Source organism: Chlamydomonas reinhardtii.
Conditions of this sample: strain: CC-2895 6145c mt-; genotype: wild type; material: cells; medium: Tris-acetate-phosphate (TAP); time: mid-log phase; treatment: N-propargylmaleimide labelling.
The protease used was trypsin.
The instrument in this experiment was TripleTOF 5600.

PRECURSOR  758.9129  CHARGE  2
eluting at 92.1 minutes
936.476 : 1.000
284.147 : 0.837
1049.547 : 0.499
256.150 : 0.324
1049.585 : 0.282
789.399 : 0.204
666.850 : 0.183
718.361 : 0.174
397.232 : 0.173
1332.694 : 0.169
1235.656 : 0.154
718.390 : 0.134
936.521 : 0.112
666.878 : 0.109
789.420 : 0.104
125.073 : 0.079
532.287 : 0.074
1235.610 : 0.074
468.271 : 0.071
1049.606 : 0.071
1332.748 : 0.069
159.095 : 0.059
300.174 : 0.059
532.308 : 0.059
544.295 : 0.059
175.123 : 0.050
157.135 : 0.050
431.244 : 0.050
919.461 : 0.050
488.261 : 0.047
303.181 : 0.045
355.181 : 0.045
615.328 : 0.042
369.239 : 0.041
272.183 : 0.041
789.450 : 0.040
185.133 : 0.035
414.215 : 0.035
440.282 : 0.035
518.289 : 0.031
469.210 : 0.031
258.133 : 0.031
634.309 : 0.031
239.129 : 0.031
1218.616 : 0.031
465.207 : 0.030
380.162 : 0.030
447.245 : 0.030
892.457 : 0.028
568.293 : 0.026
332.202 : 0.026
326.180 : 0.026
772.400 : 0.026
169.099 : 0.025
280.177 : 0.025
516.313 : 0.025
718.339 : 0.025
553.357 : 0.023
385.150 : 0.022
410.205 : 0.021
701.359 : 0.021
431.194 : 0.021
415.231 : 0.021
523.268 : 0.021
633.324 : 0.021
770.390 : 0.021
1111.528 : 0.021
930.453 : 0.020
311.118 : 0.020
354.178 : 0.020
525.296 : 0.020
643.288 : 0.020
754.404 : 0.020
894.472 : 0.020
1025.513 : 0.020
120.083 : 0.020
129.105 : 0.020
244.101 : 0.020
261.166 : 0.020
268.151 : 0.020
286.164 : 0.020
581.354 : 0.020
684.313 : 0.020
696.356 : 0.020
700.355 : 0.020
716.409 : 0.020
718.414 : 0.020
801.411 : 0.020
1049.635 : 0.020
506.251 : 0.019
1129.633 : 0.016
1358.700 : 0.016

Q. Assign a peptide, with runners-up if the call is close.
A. AIPWIFAWTQQR [99%]

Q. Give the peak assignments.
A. 120.083 F immonium, 157.135 a(2), 159.095 W immonium, 175.123 y(1), 185.133 b(2), 303.181 y(2), 332.202 int. IFA, 414.215 y(3)-NH3, 431.244 y(3), 447.245 int. WIF, 468.271 b(4), 532.287 y(4), 544.295 int. PWIF, 553.357 a(5), 581.354 b(5), 666.850 y(10)^2+, 700.355 y(5)-H2O, 718.361 y(5), 789.399 y(6), 801.411 int. PWIFAW, 919.461 y(7)-NH3, 936.476 y(7), 1049.547 y(8), 1218.616 y(9)-NH3, 1235.610 y(9), 1332.694 y(10)

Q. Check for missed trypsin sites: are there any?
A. Count: 0.

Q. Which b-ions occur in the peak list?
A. b2, b4 and b5.

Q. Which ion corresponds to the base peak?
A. The ion observed at m/z 936.476 is y(7). It represents the last 7 residues (FAWTQQR), charge 1+.